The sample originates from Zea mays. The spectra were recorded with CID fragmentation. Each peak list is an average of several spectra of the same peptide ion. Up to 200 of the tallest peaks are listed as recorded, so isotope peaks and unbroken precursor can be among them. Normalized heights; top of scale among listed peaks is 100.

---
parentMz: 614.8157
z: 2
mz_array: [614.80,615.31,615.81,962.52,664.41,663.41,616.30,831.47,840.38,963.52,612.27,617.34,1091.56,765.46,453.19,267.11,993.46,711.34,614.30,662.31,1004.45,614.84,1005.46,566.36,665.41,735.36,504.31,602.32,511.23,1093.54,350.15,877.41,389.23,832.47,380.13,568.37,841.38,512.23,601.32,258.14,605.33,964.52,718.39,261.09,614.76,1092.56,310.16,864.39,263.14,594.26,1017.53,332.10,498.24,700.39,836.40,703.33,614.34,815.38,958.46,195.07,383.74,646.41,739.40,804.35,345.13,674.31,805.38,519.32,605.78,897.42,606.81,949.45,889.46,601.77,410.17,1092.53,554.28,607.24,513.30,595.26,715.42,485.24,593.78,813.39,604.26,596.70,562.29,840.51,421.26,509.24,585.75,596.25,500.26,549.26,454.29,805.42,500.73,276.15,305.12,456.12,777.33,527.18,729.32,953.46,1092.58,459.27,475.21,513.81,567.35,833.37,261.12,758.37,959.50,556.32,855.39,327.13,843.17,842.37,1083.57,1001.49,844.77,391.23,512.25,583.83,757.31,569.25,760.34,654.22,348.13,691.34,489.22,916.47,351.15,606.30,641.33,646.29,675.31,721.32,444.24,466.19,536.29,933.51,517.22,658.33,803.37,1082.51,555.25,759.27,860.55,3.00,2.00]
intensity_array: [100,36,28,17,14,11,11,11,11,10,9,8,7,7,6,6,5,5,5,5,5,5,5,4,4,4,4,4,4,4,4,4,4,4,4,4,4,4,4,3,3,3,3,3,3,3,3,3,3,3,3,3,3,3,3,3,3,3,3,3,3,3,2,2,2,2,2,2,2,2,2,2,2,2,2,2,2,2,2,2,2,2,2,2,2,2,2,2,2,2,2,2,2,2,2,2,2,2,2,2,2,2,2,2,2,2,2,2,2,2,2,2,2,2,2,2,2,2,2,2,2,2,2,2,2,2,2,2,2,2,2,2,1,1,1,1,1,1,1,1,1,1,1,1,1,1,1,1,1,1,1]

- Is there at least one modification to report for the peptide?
  No, none to report.

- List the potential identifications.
  HEMLTVELEK 99%

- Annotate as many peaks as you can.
  y_2-H2O = 258.14 | b_2 = 267.11 | y_2 = 276.15 | b_3-H2O = 380.13 | y_3 = 389.23 | EMLT internal = 475.21 | y_4-H2O = 500.26 | b_4 = 511.23 | b_5-H2O = 594.26 | b_5-H2O isotope = 595.26 | precursor-NH3^2 = 606.30 | b_5 = 612.27 | precursor^2 = 614.80 | precursor^2 isotope = 615.31 | precursor^2 2nd isotope = 615.81 | precursor^2 3rd isotope = 616.30 | y_5 = 617.34 | y_6-H2O = 700.39 | b_6 = 711.34 | y_6 = 718.39 | y_7 = 831.47 | y_7 isotope = 832.47 | b_7 = 840.38 | b_7 isotope = 841.38 | b_7 2nd isotope = 842.37 | b_8 = 953.46 | y_8 = 962.52 | y_8 isotope = 963.52 | y_8 2nd isotope = 964.52 | b_9 = 1082.51 | y_9 = 1091.56 | y_9 isotope = 1092.56 | y_9 isotope = 1092.58

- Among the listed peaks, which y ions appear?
  y2, y3, y5, y6, y7, y8 and y9.

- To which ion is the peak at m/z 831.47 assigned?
  The peak at m/z 831.47 comes from y_7, that is, the last 7 residues (LTVELEK), charge 1+.

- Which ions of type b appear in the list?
  b2, b4, b5, b6, b7, b8 and b9.